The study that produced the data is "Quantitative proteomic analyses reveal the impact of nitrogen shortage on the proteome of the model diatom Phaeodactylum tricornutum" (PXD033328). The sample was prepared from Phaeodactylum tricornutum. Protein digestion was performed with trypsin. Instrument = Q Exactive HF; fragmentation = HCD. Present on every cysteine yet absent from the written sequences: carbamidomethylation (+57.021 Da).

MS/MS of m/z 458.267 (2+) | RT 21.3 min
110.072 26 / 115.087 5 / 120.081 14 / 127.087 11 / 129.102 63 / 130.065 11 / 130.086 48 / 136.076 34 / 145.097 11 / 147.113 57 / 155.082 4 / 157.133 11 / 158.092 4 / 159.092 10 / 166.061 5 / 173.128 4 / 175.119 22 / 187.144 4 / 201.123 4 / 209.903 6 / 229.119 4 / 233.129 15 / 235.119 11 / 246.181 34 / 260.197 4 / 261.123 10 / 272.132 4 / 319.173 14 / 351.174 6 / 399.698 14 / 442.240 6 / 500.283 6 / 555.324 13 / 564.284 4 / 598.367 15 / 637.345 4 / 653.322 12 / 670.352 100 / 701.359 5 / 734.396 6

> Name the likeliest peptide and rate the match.
RDLGLDVK
Est. probability: 0.99
Also possible: -

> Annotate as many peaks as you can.
129.102 -> y1-H2O, 130.086 -> y1-NH3, 147.113 -> y1, 201.123 -> internal-DL-CO, 229.119 -> internal-DL, 246.181 -> y2, 272.132 -> b2, 442.240 -> b4, 555.324 -> b5, 653.322 -> b6-NH3, 670.352 -> b6

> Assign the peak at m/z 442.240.
The signal at m/z 442.240 corresponds to b4, namely the first 4 residues (RDLG), charge 1+.

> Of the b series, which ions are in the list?
b2, b4, b5 and b6.

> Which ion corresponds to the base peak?
The peak at m/z 670.352 is assigned to b6, which represents the first 6 residues (RDLGLD), charge 1+.